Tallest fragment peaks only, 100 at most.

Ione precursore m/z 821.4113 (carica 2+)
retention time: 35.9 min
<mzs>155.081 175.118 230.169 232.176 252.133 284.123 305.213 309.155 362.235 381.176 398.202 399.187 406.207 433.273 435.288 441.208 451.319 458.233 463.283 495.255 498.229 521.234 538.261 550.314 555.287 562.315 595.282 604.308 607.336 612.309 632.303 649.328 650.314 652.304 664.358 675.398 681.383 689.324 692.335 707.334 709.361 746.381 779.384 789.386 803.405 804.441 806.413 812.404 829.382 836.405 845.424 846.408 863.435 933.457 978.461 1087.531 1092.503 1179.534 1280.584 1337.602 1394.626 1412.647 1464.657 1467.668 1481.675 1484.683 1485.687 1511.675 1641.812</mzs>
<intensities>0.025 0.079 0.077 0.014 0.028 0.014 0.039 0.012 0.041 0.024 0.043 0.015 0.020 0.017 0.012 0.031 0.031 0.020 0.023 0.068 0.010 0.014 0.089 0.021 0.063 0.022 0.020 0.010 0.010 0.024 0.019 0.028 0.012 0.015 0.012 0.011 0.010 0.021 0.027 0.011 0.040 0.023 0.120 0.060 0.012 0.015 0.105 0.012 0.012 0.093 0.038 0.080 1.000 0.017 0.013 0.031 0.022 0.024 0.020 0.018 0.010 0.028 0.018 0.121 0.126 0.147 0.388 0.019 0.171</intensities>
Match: (+304.21)-GTSGGDGPPGPPGER, probability 0.99
Formula: C62[13C]7H109N19[15N]2O25 | Calculated monoisotopic mass: 1640.8079 Da | Cleavages seen: 12 of 14 | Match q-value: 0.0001 | Source protein: Collagen alpha-1(XI) chain (Col11a1, Q61245) | Position in protein: 902-916 | Taxon: Mus musculus | Measured neutral mass: 1640.808 Da | Order not shown by the fragments: P12-E14
Assignments: int. GP 155.081; y(1)+ 175.118; int. GPP 252.133; int. PGE 284.123; intact tag 305.213; int. GPPG 309.155; b(1)+ 362.235; int. PPGE 381.176; int. PGPPG 406.207; a(2)+ 435.288; y(4)-NH3+ 441.208; y(4)+ 458.233; b(2)+ 463.283; y(5)-NH3+ 538.261; b(3)+ 550.314; y(5)+ 555.287; y(6)-NH3+ 595.282; b(4)+ 607.336; y(6)+ 612.309; b(5)+ 664.358; y(7)-NH3+ 692.335; y(7)+ 709.361; b(6)+ 779.384; y(8)-NH3+ 789.386; y(8)+ 806.413; prec-H2O++ 812.404; b(7)+ 836.405; y(9)-H2O+ 845.424; y(9)-NH3+ 846.408; y(9)+ 863.435; b(8)+ 933.457; y(10)+ 978.461; b(10)+ 1087.531; y(12)+ 1092.503; y(13)+ 1179.534; y(14)+ 1280.584; prec+ 1641.812

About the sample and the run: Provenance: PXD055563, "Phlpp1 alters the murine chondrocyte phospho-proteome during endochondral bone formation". Source species: Mus musculus. Conditions of this sample: material: chondrocytes; extract: total protein (unenriched); fraction: 11. Proteins were cut into peptides with trypsin. Spectra from Orbitrap Fusion Lumos.